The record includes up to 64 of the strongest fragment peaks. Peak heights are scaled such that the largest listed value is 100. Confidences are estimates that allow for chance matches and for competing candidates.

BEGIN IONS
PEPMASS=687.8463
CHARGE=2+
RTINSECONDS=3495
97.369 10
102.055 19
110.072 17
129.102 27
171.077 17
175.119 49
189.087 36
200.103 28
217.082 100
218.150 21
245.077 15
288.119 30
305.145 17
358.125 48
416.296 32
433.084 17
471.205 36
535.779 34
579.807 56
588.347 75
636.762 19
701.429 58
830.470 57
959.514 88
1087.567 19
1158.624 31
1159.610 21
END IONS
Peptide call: SEAQEEIGDLKR, 0.99
PTMs: none
Chemical formula: C56H95N17O23
Monoisotopic mass: 1373.6787 Da
Mass error: -0.5 ppm
Matched intensity: 70%
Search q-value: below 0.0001
Organism: Homo sapiens
Precursor neutral mass: 1373.678 Da
Order taken from the database: S1-E2, G8-D9, L10-K11
Labelled peaks: 175.12: y1 | 416.30: y3 | 588.35: y5 | 701.43: y6 | 830.47: y7 | 959.51: y8 | 1087.57: y9 | 579.81: y10++ | 217.08: b2 | 288.12: b3 | 535.78: y9-NH3++ | 189.09: a2 | 200.10: AQ internal | 102.06: imm E

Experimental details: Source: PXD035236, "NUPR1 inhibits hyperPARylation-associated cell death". The sample was sourced from Homo sapiens. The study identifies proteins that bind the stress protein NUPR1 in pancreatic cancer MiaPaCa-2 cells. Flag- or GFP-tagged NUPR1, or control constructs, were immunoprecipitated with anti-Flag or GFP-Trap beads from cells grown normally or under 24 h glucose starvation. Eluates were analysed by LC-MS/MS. Experimental condition: strain: MiaPaCa-2; material: cell lysate immunoprecipitate; genotype: Flag-NUPR1 overexpression; treatment: glucose starvation; time: 24 h; extract: anti-Flag immunoprecipitation. The proteins underwent trypsin digestion. Acquisition details: instrument Q Exactive Plus, fragmentation HCD.